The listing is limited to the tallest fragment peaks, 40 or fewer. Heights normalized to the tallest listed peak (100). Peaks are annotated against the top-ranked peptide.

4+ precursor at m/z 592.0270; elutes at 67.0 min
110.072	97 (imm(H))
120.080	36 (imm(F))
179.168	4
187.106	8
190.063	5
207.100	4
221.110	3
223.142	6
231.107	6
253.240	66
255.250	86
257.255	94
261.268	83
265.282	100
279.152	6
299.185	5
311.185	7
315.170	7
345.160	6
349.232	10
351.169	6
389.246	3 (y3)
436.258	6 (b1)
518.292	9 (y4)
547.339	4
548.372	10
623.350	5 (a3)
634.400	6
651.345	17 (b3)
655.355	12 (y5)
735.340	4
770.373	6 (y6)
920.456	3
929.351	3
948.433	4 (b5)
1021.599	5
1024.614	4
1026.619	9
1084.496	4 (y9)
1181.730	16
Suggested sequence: (+304.21)-MTNHC(+57.02)VFSANEDHETIR
Reliability: 99%
Mods: a TMTpro tag on the N-terminus and carbamidomethylation on C5 | Molecular formula: C92[13C]7H154N28[15N]2O33S2 | Precursor error: -5.2 ppm | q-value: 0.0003 | Precursor neutral mass: 2364.079 Da | Order not fixed by the main ion series: T2-N3, H4-C5, V6-S8, A9-E11, T15-R17

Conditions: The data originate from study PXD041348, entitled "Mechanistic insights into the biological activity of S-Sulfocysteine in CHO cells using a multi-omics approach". Organism of origin: Cricetulus griseus. Sample conditions: run type: fraction series; strain: CHO-K1 GS; material: cells; extract: tryptic peptides, high pH reversed-phase fraction; fraction: fraction 2. Protease: trypsin. Data were collected on timsTOF Pro.